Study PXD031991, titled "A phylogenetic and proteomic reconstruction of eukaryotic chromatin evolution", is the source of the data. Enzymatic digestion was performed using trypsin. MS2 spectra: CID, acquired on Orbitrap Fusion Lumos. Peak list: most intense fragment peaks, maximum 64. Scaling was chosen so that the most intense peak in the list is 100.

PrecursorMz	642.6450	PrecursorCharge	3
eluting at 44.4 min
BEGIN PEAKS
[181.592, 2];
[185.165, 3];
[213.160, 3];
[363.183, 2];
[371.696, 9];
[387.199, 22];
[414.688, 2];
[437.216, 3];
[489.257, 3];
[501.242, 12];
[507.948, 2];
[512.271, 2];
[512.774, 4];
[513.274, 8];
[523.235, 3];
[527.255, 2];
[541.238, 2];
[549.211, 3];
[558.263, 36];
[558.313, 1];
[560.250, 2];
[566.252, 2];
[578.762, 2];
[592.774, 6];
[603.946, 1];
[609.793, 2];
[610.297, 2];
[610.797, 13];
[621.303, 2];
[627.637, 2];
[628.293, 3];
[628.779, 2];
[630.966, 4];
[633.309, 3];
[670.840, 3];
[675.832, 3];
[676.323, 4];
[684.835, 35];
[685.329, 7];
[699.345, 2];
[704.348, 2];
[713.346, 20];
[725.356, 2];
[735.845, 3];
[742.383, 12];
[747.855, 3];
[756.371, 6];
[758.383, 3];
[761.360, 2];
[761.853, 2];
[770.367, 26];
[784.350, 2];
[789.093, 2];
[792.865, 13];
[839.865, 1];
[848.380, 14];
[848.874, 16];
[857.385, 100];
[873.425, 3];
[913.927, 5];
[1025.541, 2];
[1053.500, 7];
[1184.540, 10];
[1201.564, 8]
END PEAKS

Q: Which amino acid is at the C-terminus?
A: Arginine, symbol R.

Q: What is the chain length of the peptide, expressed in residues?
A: Number of residues: 16.

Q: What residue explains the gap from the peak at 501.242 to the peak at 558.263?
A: They sit 57.021 apart, and that matches glycine (G) (residue mass 57.021).

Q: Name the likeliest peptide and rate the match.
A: VIENTLHDMMK(prop)GNPDR
ID confidence: good, 90%
Lower-ranked matches: nothing close

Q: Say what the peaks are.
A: 185.165 is a2, 213.160 is b2, 363.183 is y6-17^2, 371.696 is y6^2, 387.199 is y3, 437.216 is y7^2, 501.242 is y4, 527.255 is b9^2, 541.238 is y5-17, 558.263 is y5, 560.250 is y9^2, 592.774 is b10^2, 628.779 is y10^2, 675.832 is b11-18^2, 676.323 is b11-17^2, 684.835 is b11^2, 704.348 is b12-18^2, 713.346 is b12^2, 725.356 is y6-17, 735.845 is y12^2, 742.383 is y6, 761.360 is b13-18^2, 761.853 is b13-17^2, 770.367 is b13^2, 784.350 is y13-17^2, 792.865 is y13^2, 848.380 is y14-18^2, 848.874 is y14-17^2, 857.385 is y14^2, 873.425 is y7, 913.927 is y15^2, 1053.500 is b9, 1184.540 is b10